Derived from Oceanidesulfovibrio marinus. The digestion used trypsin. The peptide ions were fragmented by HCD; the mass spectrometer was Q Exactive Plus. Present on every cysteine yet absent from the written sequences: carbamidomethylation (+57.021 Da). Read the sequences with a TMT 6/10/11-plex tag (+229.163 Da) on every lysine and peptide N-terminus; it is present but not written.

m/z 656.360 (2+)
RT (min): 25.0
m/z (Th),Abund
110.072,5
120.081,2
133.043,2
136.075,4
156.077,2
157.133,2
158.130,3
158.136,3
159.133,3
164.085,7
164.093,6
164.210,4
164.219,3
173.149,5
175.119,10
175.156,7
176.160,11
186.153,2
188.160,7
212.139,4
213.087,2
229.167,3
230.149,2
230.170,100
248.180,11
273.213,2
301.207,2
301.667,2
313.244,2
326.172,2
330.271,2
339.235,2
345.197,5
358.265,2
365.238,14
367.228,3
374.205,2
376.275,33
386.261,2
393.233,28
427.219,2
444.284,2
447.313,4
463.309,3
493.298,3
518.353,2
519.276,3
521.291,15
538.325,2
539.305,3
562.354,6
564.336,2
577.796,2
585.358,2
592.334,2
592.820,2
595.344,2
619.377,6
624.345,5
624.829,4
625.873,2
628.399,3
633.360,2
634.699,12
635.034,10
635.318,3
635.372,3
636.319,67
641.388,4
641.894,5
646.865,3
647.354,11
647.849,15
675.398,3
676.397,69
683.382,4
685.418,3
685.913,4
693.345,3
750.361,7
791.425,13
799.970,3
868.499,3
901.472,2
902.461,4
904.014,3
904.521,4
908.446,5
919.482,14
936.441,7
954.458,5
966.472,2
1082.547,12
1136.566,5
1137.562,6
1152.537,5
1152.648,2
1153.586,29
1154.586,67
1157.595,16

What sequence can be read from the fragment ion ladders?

Precursor record: m/z 656.360 | charge 2+ | neutral mass 1310.705 Da.

Reading from the C-terminal end, the y series starts at water plus a proton (19.018):
y1 376.275: +357.257 = K(+229.16)
y2 562.354: +186.079 = W
y3 619.377: +57.023 = G
y4 676.397: +57.020 = G
y5 791.425: +115.028 = D
y6 919.482: +128.057 = Q
Whole peptide (MH+) minus the last y ion: 392.23 = Y with the terminal +229.16

b fragments, read from the N-terminus, starting with one proton (1.007):
b1 393.233: +392.226 = Y with the terminal +229.16
b2 521.291: +128.058 = Q
b3 636.319: +115.028 = D
b4 693.345: +57.026 = G
b5 750.361: +57.016 = G
b6 936.441: +186.080 = W
Step from the final b ion to the whole peptide (MH+ - H2O): 357.26 = K(+229.16)

Sequence matched: YQDGGWK (theoretical mass 1310.702 Da).

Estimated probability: 0.99
Peak identities: 136.075 [imm. Y], 230.170 [whole tag], 358.265 [y1-H2O], 365.238 [a1], 376.275 [y1], 393.233 [b1], 493.298 [a2], 521.291 [b2], 562.354 [y2], 619.377 [y3], 636.319 [b3], 647.354 [precursor-H2O++], 647.849 [precursor-NH3++], 676.397 [y4], 693.345 [b4], 750.361 [b5], 791.425 [y5], 901.472 [y6-H2O], 902.461 [y6-NH3], 908.446 [a6], 919.482 [y6], 936.441 [b6]